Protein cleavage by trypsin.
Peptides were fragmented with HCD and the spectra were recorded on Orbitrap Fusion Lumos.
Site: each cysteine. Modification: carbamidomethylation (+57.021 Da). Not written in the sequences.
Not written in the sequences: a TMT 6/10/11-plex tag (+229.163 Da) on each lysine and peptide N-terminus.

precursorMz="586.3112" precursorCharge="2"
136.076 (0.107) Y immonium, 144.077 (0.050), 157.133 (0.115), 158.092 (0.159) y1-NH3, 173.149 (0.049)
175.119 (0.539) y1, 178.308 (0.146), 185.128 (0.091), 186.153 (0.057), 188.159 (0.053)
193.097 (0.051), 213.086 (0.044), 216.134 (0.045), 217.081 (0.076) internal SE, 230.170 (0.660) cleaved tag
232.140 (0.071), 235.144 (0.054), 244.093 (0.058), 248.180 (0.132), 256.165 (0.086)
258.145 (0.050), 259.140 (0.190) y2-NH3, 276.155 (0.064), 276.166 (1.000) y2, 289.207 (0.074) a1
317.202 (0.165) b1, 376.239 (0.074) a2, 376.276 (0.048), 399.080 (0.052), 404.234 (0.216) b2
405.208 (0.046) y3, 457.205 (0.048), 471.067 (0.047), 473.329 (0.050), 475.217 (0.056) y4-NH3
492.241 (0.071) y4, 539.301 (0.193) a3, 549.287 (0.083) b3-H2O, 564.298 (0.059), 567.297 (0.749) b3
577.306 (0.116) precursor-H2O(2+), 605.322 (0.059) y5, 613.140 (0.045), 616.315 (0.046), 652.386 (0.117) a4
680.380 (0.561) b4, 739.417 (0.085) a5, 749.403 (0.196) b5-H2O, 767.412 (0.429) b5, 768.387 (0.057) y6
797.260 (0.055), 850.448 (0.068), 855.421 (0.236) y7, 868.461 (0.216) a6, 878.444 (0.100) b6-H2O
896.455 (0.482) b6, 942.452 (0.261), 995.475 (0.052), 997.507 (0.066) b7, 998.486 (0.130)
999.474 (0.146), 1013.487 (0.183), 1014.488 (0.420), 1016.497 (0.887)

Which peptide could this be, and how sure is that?
SSYLSETR
P(correct): 99%

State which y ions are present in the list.
y1, y2, y3, y4, y5, y6 and y7.

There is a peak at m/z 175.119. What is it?
The peak at m/z 175.119 is y1: the last residue (R), charge 1+.